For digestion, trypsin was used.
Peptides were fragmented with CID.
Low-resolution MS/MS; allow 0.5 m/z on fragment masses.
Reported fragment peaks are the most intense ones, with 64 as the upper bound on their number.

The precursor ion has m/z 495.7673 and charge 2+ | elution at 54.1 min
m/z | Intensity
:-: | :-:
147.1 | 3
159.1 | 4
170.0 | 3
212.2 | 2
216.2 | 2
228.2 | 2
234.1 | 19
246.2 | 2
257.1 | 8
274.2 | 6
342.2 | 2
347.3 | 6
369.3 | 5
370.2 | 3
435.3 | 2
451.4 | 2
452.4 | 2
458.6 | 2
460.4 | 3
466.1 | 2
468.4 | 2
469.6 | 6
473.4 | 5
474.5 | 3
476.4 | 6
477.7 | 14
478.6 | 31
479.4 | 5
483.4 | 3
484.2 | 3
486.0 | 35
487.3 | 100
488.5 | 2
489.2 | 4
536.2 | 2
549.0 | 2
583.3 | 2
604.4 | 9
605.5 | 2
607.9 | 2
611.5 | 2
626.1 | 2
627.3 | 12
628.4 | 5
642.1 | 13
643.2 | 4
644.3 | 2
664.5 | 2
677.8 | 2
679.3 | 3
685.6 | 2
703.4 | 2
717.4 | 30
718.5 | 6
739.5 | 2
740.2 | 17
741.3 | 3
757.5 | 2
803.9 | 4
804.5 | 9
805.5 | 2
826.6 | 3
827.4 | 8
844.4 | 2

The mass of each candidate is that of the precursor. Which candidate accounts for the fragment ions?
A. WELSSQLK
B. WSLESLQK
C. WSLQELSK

Selected: C, WSLQELSK. Matched b and y ion counts: 3 for A, 6 for B and 11 for C.

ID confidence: very strong, 99%
Fragment assignments:
- 147.1: y1
- 234.1: y2
- 246.2: a2
- 257.1: b2-NH3
- 274.2: b2
- 347.3: y3
- 369.3: b3-H2O
- 476.4: y4
- 604.4: y5
- 605.5: y5 13C
- 627.3: b5-NH3
- 628.4: b5-NH3 13C
- 717.4: y6
- 718.5: y6 13C
- 757.5: b6
- 804.5: y7
- 805.5: y7 13C
- 827.4: b7-NH3
- 844.4: b7